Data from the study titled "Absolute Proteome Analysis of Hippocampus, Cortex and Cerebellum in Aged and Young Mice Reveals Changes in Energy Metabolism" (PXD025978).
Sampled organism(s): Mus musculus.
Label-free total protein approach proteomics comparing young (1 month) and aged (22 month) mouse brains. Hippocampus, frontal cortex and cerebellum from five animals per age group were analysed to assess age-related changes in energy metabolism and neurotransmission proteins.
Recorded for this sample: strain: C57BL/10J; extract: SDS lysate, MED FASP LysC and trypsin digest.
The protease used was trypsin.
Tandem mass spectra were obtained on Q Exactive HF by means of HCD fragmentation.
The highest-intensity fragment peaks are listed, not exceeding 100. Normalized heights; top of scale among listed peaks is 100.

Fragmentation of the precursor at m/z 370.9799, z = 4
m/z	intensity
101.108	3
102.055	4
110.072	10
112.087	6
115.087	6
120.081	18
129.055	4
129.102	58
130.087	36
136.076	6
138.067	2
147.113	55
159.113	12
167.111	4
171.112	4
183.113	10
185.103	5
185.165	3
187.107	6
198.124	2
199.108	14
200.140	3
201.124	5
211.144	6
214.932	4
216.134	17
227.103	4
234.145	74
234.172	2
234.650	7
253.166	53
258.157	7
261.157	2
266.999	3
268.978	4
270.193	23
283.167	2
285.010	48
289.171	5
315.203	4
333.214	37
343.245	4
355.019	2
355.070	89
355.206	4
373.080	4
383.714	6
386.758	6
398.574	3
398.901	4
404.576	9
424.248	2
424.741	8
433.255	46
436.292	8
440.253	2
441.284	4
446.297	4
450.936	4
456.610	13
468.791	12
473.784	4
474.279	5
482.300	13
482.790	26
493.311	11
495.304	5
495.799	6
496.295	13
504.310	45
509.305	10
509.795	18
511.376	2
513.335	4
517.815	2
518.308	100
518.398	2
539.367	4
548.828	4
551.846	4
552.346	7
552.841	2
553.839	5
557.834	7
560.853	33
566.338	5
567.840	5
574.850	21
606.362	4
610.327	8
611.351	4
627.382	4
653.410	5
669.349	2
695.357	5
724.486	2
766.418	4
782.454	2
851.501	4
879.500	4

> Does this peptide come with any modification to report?
No modification to report.

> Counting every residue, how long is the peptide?
Peptide length = 13 residues.

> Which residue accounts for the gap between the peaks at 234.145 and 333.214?
The distance between the peaks is 99.069, which fits the residue mass of valine (V), 99.068.

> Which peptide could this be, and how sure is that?
LRPENVRVAIVSK (0.99)

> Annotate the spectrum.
[(147.113, "y1"), (234.145, "y2"), (333.214, "y3"), (167.111, "y3++"), (446.297, "y4"), (386.758, "y7++"), (436.292, "y8++"), (493.311, "y9++"), (557.834, "y10++"), (606.362, "y11++"), (404.576, "y11+++"), (456.610, "y12+++"), (270.193, "b2"), (610.327, "b5"), (355.206, "b6++"), (433.255, "b7++"), (289.171, "b7+++"), (482.790, "b8++"), (518.308, "b9++"), (574.850, "b10++"), (129.102, "y1-H2O"), (130.087, "y1-NH3"), (216.134, "y2-H2O"), (315.203, "y3-H2O"), (548.828, "y10-H2O++"), (253.166, "b2-NH3"), (424.248, "b7-H2O++"), (424.741, "b7-NH3++"), (473.784, "b8-H2O++"), (474.279, "b8-NH3++"), (509.305, "b9-H2O++"), (509.795, "b9-NH3++"), (566.338, "b10-NH3++"), (159.113, "internal VS-CO"), (171.112, "internal VA"), (187.107, "internal VS"), (199.108, "internal PE-CO"), (227.103, "internal PE"), (101.108, "imm. K"), (102.055, "imm. E"), (112.087, "imm. R-NH3")]